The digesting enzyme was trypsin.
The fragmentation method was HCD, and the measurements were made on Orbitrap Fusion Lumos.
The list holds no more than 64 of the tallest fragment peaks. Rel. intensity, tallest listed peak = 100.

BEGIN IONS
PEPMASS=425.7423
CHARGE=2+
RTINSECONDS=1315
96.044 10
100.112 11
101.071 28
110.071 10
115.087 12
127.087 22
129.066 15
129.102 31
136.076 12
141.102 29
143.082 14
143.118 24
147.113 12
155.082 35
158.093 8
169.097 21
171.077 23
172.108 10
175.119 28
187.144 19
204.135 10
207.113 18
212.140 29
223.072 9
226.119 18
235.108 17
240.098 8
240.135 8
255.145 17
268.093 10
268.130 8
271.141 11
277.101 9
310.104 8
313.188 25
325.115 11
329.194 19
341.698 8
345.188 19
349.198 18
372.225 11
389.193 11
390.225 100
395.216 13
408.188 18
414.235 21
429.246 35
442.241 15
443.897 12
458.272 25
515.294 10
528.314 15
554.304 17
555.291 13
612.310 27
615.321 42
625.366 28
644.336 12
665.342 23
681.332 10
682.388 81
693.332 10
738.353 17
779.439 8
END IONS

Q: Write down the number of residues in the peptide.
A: 10 residues in total.

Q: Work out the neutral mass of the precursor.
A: Result 849.470 Da; calc: (m/z − 1.00728) × 2.

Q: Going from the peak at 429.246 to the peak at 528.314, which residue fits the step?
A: It works out to 99.068, which fits valine (V) (residue mass 99.068).

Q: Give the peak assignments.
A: 147.113 (y1 +K); 204.135 (y2 +G); 372.225 (y4 +PA); 429.246 (y5 +G); 528.314 (y6 +V); 625.366 (y7 +P); 313.188 (y7++); 682.388 (y8 +G); 341.698 (y8++); 779.439 (y9 +P); 390.225 (y9++); 169.097 (b2 +AP); 226.119 (b3 +G); 129.102 (y1-H2O); 141.102 (a2)

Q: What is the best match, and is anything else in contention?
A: APGPVGPAGK
Certainty: 99%

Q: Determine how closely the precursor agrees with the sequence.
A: The error is -0.9 ppm, given a calculated m/z of 425.7427.

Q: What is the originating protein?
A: Collagen alpha-1(I) chain (COL1A1, P02452), residues 1053 to 1062.

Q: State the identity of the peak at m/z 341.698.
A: The ion observed at m/z 341.698 is y8++. It represents the last 8 residues (GPVGPAGK), charge 2+.

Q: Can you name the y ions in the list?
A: y1, y2, y4, y5, y6, y7, y8 and y9.